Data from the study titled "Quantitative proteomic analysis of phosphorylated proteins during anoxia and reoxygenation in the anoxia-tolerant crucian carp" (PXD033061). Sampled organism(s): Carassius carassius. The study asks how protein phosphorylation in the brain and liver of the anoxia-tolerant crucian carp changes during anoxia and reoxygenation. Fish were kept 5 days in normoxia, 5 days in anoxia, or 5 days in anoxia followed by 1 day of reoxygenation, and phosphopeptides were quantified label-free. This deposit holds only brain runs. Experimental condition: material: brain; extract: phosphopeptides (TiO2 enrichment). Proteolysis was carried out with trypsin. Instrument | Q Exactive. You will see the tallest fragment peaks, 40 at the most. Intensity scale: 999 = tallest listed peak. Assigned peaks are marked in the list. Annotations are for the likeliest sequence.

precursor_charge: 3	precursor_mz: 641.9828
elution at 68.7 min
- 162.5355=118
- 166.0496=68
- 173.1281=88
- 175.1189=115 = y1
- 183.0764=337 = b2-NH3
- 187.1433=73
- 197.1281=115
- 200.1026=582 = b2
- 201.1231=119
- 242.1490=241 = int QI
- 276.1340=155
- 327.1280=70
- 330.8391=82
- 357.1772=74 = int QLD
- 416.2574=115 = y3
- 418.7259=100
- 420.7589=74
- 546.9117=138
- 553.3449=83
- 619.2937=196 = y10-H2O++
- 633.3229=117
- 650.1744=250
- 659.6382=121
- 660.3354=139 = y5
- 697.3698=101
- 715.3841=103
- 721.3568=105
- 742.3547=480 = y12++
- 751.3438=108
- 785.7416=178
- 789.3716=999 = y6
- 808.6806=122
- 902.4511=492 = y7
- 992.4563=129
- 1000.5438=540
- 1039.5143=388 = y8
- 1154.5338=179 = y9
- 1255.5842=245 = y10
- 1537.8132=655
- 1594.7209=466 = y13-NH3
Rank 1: AQIQLDTDHIEEDIQR (firm)
PTMs: none; Formula: C80H130N24O31; Monoisotopic mass: 1922.9334 Da; Error: -3.5 ppm; Cleavages seen: 10 of 15; Precursor neutral mass: 1922.927 Da